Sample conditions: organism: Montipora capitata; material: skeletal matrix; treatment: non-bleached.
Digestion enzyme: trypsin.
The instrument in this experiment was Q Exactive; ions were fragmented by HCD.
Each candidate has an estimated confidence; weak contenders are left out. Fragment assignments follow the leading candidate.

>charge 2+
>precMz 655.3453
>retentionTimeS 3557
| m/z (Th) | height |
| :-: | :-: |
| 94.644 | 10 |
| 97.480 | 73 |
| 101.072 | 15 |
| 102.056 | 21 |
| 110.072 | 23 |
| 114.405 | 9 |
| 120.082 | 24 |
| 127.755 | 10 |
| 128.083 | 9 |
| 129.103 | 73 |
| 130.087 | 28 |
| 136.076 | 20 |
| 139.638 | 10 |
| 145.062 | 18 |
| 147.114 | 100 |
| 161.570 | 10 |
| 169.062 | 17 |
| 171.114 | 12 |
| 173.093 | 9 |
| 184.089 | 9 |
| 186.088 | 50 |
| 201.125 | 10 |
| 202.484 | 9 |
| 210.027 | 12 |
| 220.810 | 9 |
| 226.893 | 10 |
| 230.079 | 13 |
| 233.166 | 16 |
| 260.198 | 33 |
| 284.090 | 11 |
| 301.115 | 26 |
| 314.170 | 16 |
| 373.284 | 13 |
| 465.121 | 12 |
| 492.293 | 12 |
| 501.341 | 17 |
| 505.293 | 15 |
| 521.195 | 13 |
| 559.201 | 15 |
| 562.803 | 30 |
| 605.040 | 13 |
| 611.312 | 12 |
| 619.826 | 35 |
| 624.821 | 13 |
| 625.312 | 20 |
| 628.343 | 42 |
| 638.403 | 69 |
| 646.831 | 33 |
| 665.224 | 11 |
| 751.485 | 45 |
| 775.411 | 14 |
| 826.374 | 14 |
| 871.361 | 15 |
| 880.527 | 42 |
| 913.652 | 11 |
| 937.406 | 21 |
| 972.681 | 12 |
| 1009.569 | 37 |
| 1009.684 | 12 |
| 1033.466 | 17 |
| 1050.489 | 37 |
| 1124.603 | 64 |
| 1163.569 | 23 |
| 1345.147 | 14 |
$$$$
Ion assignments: 101.072 is immonium Q, 102.056 is immonium E, 110.072 is immonium H, 129.103 is y(1)-H2O, 130.087 is y(1)-NH3, 147.114 is y(1), 169.062 is b(2)-NH3, 186.088 is b(2), 230.079 is int(ND), 260.198 is y(2), 284.090 is b(3)-NH3, 301.115 is b(3), 373.284 is y(3), 492.293 is int(LHQL), 501.341 is y(4), 505.293 is y(8)++, 559.201 is b(5), 562.803 is y(9)++, 611.312 is y(10)-NH3++, 619.826 is y(10)++, 638.403 is y(5), 646.831 is p-NH3++, 751.485 is y(6), 880.527 is y(7), 937.406 is b(8), 1009.569 is y(8), 1033.466 is b(9)-NH3, 1050.489 is b(9), 1124.603 is y(9), 1163.569 is b(10)
Best hit: ANDEELHQLLK
P(correct): 99%
Elemental formula: C56H92N16O20; Calculated mass: 1308.6674 Da; Error: +6.6 ppm; Specificity: one end was not made by the enzyme; Residues whose order the peaks leave open: none